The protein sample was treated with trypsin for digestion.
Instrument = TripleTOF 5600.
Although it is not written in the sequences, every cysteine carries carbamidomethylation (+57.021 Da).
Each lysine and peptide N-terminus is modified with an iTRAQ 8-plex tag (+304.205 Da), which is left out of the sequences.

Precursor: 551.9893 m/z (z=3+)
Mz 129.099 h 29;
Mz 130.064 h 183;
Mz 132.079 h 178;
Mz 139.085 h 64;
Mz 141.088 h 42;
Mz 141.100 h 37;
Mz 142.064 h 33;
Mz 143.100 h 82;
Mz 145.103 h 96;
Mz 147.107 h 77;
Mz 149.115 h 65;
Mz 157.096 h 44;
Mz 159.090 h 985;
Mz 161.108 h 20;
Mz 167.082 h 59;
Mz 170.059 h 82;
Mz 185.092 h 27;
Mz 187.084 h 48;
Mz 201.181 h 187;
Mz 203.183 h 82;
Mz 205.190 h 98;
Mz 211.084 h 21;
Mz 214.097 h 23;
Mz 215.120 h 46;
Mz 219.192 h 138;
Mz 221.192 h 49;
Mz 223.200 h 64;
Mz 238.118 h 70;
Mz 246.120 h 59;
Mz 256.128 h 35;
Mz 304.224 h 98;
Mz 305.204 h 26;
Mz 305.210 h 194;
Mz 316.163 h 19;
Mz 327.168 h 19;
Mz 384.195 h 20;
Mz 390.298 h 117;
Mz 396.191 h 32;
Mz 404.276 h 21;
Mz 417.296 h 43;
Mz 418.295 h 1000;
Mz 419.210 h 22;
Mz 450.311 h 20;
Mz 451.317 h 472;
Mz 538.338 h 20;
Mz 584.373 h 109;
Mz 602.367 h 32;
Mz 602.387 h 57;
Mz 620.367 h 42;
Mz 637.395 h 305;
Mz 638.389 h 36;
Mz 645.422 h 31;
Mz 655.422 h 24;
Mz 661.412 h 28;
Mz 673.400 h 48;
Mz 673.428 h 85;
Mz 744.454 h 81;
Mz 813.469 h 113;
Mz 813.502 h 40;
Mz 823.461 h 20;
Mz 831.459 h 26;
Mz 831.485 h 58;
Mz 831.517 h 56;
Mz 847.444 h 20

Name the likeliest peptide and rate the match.
1. LPSAASWWK (prob. 0.99)

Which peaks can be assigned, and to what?
418.295 (b1) | 159.090 (W immonium) | 451.317 (y1) | 637.395 (y2) | 305.210 (tag ion) | 390.298 (a1) | 813.469 (b6-H2O) | 584.373 (b3-H2O) | 744.454 (b5) | 238.118 (PSA-H2O internal) | 167.082 (PS-H2O internal) | 831.485 (b6) | 157.096 (PS-CO internal) | 620.367 (y2-NH3) | 256.128 (PSA internal) | 185.092 (PS internal) | 327.168 (PSAA internal)

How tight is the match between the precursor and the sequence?
The theoretical m/z is 551.9906, which gives an error of -2.4 ppm.

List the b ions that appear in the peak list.
b1, b5 and b6.

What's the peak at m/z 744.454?
m/z 744.454 is identified as b5, representing the first 5 residues (LPSAA), charge 1+.

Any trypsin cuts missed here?
The peptide contains none.